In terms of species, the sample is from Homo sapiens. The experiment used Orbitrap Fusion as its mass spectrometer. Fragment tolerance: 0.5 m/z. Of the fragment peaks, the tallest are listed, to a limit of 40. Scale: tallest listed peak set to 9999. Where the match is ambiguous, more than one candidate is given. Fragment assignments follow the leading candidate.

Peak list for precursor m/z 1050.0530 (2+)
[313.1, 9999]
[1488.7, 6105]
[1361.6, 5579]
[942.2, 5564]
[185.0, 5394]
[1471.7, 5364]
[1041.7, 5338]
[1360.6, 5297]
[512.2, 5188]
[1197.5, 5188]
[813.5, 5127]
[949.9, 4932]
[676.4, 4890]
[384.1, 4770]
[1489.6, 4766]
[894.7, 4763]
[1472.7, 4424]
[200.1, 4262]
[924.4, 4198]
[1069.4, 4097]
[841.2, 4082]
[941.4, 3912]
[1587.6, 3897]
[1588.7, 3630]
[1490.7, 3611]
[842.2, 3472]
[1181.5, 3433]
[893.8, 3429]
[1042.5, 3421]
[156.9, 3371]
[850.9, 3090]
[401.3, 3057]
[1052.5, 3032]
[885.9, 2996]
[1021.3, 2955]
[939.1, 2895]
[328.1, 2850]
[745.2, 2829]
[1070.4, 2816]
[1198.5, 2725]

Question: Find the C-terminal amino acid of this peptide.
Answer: Lysine, i.e. K.

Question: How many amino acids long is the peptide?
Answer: Length: 17 residues.

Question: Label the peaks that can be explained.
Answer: 676.4 [y5], 813.5 [y6 +H], 941.4 [y7 +Q], 1069.4 [y8 +Q], 1197.5 [y9 +Q], 1360.6 [y10 +Y], 1488.7 [y11 +Q], 745.2 [y11^2], 1587.6 [y12 +V], 893.8 [y14^2 +AQ], 185.0 [b2 +AL], 313.1 [b3 +Q], 384.1 [b4 +A], 512.2 [b5 +Q], 401.3 [y3-18], 924.4 [y7-17], 156.9 [a2], 1070.4 [y8 isotope], 1198.5 [y9 isotope], 1361.6 [y10 isotope], 1489.6 [y11 isotope], 1588.7 [y12 isotope]

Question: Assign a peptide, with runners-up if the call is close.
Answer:
  ALQAQVQYQQQHEQQK(+8)K(+8) (confidence 99%)